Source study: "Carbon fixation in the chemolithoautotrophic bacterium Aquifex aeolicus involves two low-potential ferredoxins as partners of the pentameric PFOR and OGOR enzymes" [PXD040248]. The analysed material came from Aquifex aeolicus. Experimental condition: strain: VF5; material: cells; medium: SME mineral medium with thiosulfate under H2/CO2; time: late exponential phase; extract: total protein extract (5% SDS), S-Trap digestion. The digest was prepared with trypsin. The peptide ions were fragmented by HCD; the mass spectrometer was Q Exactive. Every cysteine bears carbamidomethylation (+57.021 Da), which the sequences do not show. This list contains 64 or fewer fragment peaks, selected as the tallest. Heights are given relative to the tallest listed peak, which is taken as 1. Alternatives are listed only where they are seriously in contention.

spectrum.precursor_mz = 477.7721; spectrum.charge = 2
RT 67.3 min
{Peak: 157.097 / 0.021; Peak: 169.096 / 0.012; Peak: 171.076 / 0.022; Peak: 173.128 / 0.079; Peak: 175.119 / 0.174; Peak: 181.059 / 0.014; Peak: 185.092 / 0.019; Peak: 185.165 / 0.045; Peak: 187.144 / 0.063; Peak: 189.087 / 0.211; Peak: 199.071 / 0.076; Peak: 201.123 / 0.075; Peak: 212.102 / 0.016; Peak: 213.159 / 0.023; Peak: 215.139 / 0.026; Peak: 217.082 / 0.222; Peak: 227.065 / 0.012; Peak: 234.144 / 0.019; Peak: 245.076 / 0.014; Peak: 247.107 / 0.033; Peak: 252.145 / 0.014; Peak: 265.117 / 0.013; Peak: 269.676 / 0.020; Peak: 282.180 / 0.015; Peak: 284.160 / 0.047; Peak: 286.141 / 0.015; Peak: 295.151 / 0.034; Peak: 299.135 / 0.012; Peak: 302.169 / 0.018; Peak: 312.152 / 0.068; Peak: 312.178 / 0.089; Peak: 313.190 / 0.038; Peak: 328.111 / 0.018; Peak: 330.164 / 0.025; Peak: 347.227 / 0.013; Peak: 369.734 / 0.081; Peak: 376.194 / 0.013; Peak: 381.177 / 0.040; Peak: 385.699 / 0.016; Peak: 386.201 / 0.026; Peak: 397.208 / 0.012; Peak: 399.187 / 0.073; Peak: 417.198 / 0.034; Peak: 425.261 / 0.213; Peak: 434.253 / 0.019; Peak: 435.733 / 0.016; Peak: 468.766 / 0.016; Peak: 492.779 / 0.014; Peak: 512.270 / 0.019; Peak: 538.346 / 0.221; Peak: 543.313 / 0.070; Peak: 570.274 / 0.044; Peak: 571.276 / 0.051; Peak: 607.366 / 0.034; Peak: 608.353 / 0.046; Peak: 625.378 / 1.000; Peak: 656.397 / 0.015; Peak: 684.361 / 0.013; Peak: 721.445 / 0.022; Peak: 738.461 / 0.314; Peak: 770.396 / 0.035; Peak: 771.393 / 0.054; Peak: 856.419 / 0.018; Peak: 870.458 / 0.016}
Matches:
1) DTISLLHR (99%)
Mass error: +0.2 ppm; Cleavages seen: 6 of 7; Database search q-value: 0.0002; Source protein: 3-dehydroquinate synthase homolog (aq_1922, O67751); Protein positions: 174-181; Measured neutral mass: 953.530 Da; Peptide ends: one end was not made by the enzyme; Stretches of unproven order: D1-T2
Matched peaks: 173.13 internal-IS-CO | 175.12 y1 | 187.14 internal-TI-CO | 189.09 a2 | 199.07 b2-H2O | 201.12 internal-IS | 215.14 internal-TI | 217.08 b2 | 269.68 y4²⁺ | 295.15 y2-NH3 | 302.17 a3 | 312.15 b3-H2O | 312.18 y2 | 313.19 y5²⁺ | 330.16 b3 | 369.73 y6²⁺ | 399.19 b4-H2O | 417.20 b4 | 425.26 y3 | 468.77 precursor-H2O²⁺ | 512.27 b5-H2O | 538.35 y4 | 607.37 y5-H2O | 608.35 y5-NH3 | 625.38 y5 | 738.46 y6